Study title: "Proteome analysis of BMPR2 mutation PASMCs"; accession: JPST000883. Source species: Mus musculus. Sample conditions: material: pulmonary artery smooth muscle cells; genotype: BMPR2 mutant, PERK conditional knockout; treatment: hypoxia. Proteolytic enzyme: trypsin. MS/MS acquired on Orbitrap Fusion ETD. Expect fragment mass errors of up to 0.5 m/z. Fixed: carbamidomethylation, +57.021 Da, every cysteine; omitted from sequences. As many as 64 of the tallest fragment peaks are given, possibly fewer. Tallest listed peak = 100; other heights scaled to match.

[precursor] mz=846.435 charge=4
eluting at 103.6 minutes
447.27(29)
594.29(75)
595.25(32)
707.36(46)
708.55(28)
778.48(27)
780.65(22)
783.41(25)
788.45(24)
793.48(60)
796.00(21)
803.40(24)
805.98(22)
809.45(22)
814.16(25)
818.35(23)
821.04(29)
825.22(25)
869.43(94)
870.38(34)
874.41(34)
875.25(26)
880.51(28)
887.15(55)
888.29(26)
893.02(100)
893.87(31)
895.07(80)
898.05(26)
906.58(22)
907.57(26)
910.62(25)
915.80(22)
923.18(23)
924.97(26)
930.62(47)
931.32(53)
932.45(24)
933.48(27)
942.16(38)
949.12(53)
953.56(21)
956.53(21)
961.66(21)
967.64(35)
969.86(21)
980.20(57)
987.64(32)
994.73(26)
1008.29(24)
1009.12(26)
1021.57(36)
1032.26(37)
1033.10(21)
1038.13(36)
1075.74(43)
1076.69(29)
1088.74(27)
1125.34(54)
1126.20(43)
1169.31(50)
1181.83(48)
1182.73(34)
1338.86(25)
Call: LAHPFSLAIYEDKVYWTDVINEAIFSANR (prob. 99%)
Formula: C158H232N38O45
Calculated mass: 3381.7034 Da
Share of listed intensity explained: 37%
Source protein: Low-density lipoprotein receptor (Ldlr, P35951)
Protein positions: 605-633
Taxon: Mus musculus
Observed mass: 3381.711 Da
Peak assignments:
- y4, 447.27
- y5, 594.29
- y5 iso1, 595.25
- y6, 707.36
- y7, 778.48
- a8 or y14-H2O++, 809.45
- y14++, 818.35
- b22+++, 869.43
- b15++, 874.41
- b23+++, 893.02
- y8, 907.57
- b24+++, 930.62
- b16++, 967.64
- y9, 1021.57
- b27+++, 1032.26
- b18++, 1075.74
- b19++, 1125.34
- b20++, 1181.83
- b23++, 1338.86